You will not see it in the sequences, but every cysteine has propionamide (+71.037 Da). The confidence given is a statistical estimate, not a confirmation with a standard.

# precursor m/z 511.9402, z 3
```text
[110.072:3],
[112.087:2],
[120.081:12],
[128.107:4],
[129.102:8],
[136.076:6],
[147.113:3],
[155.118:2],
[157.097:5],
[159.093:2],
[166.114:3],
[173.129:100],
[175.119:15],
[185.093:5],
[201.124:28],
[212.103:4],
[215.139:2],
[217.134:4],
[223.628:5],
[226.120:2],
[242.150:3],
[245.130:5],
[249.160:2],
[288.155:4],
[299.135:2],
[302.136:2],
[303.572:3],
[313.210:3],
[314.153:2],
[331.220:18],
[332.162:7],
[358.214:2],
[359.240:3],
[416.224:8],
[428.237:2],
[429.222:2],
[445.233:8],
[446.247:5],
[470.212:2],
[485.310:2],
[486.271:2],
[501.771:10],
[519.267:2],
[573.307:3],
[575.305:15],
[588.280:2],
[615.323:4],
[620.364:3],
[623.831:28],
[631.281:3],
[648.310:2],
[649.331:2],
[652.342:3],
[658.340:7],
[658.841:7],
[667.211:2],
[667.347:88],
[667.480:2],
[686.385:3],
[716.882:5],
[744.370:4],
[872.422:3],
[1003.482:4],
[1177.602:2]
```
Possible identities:
1. TVSPFLQLSDDRR 0.99
Error: +2.6 ppm
Matched intensity: 85%
Bonds covered: 10 of 12
Source protein: B-box and SPRY domain containing (BSPRY, F1MKU3)
Protein positions: 248-260
Species: Bos taurus
Residues whose order the peaks leave open: Q7-L8, S9-D10
Peak annotations: 112.087 imm R-NH3, 120.081 imm F, 157.097 internal-SP-CO, 166.114 y2^2+, 173.129 a2, 175.119 y1, 185.093 internal-SP, 201.124 b2, 217.134 internal-PF-CO, 223.628 y3^2+, 242.150 internal-LQ, 245.130 internal-PF, 288.155 b3, 313.210 y2-H2O, 314.153 internal-SPF-H2O, 331.220 y2, 332.162 internal-SPF, 358.214 internal-PFL, 416.224 y10^3+, 428.237 y3-H2O, 429.222 y3-NH3, 445.233 y7^2+, 446.247 y3, 486.271 internal-PFLQ, 501.771 y8^2+, 575.305 y9^2+, 615.323 y10-NH3^2+, 623.831 y10^2+, 631.281 y5-NH3, 648.310 y5, 658.340 y11-H2O^2+, 658.841 y11-NH3^2+, 667.347 y11^2+, 686.385 internal-PFLQLS, 716.882 y12^2+, 744.370 y6-NH3, 872.422 y7-NH3

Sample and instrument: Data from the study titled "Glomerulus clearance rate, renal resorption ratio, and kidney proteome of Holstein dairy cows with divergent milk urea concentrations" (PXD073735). Material from Bos taurus was analysed. Sample conditions: strain: German Holstein; material: kidney cortex and medulla; medium: total mixed ration, 15% crude protein. Proteolytic enzyme: trypsin. MS/MS acquired on Q Exactive HF.